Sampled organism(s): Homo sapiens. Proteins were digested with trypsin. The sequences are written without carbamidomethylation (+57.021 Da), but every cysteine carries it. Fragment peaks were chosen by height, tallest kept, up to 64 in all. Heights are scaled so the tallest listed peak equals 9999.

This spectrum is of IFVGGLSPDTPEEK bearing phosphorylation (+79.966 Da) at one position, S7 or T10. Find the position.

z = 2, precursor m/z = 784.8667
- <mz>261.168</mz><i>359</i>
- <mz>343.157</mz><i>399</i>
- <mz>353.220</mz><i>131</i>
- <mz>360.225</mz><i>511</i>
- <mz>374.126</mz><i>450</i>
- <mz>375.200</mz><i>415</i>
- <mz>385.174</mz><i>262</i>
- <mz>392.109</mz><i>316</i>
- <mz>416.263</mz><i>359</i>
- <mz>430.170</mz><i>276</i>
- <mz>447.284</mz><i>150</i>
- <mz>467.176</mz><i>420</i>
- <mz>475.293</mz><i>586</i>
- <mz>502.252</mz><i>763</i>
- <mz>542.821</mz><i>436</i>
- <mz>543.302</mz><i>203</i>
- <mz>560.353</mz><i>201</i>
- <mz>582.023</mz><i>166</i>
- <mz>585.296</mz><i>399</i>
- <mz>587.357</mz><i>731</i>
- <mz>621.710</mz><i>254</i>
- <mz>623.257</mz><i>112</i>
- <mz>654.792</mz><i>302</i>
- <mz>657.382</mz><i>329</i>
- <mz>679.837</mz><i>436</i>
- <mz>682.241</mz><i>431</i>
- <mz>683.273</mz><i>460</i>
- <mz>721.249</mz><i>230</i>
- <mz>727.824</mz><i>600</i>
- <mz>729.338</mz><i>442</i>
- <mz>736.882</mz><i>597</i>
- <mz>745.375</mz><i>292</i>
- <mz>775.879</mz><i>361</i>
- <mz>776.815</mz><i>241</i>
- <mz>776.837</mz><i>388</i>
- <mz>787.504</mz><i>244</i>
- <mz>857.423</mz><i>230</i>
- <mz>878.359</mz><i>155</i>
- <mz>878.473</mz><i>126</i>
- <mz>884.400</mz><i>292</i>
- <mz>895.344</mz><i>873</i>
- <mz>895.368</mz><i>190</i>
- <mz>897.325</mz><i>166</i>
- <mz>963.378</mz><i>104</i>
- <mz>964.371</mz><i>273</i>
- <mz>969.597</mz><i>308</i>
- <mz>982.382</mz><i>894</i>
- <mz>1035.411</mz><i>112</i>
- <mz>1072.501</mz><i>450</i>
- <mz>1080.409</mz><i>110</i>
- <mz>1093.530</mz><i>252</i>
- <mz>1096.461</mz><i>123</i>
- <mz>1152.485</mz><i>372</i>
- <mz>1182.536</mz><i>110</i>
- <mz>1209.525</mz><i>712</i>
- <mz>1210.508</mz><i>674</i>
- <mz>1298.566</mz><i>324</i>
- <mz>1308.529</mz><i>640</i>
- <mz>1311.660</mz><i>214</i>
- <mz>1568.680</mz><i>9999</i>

The position is T10, as in IFVGGLSPDT(+79.97)PEEK. Ion evidence (y(5) at 683.273 and y(7) at 895.344) fits T10, not S7.

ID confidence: secure
Identified fragments: [(502.252, "y(4)"), (683.273, "y(5)"), (895.344, "y(7)"), (982.382, "y(8)"), (1152.485, "y(10)"), (1209.525, "y(11)"), (654.792, "y(12)^2"), (360.225, "b(3)"), (587.357, "b(6)"), (585.296, "y(5)-H3PO4"), (884.400, "y(8)-H3PO4"), (964.371, "y(8)-H2O")]